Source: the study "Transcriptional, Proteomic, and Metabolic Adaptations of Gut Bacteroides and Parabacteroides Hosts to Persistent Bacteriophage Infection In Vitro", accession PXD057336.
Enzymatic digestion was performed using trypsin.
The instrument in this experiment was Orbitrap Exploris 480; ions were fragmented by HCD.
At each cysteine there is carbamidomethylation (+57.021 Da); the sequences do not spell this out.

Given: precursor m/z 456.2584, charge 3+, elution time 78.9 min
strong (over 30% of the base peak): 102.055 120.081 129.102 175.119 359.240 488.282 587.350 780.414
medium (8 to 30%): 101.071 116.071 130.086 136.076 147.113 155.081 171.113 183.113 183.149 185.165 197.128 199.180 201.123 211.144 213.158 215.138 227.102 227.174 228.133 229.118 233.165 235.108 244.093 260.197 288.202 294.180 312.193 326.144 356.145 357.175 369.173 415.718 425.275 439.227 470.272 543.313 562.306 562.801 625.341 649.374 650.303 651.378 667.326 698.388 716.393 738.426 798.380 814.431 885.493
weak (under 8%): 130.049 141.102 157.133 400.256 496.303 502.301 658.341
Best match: IPLTPEEVEALR
Match probability: 99%
Modified residues: none | Molecular formula: C61H103N15O20 | Theoretical neutral mass: 1365.7504 Da | Precursor mass error: +2.2 ppm | Intensity explained: 40% | Bond coverage: 8 of 11 | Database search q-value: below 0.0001 | Order not shown by the fragments: I1-P2, L3-T4, P5-E6
Fragment ions: E immonium (102.055), y1 (175.119), a2 (183.149), b2 (211.144), y2 (288.202), y5²⁺ (294.180), int(PLT) (312.193), int(PEE) (356.145), y3 (359.240), b4 (425.275), y4-H2O (470.272), y4 (488.282), y5 (587.350), int(PLTPEE) (667.326), y6-H2O (698.388), y6 (716.393), b7 (780.414)